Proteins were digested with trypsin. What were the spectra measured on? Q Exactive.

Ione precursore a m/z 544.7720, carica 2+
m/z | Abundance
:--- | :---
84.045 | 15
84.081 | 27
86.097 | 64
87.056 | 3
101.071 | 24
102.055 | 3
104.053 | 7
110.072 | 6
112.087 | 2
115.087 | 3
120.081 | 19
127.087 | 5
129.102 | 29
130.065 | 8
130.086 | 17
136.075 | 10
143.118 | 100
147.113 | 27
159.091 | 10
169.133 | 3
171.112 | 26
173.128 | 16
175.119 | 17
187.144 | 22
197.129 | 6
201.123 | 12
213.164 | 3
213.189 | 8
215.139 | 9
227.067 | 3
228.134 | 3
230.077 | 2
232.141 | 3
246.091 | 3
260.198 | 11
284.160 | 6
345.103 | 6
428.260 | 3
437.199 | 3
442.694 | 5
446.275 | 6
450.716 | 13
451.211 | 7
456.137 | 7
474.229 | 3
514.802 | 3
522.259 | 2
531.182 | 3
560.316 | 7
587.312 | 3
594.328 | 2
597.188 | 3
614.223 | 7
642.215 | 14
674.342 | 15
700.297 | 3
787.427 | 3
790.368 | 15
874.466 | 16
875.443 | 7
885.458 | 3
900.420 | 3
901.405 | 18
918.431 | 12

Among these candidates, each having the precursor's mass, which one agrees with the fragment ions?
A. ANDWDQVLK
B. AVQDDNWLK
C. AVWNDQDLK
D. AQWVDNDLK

Best fit: B
b and y ions matched to peaks: 2 for A, 7 for B, 4 for C and 2 for D.

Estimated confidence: very high
Peaks accounted for:
* 143.118 = a2
* 86.097 = immonium L/I
* 129.102 = y1-H2O
* 84.081 = immonium K-NH3
* 147.113 = y1
* 171.112 = b2
* 101.071 = immonium Q
* 901.405 = y7-NH3
* 130.086 = y1-NH3
* 790.368 = y6
* 84.045 = immonium Q-NH3
* 450.716 = y7-H2O++
* 918.431 = y7
* 260.198 = y2
* 159.091 = immonium W
* 451.211 = y7-NH3++
* 560.316 = y4
* 345.103 = internal DDN
* 446.275 = y3
* 228.134 = internal VQ
* 900.420 = y7-H2O
* 531.182 = internal DDNW
* 87.056 = immonium N
* 230.077 = internal DN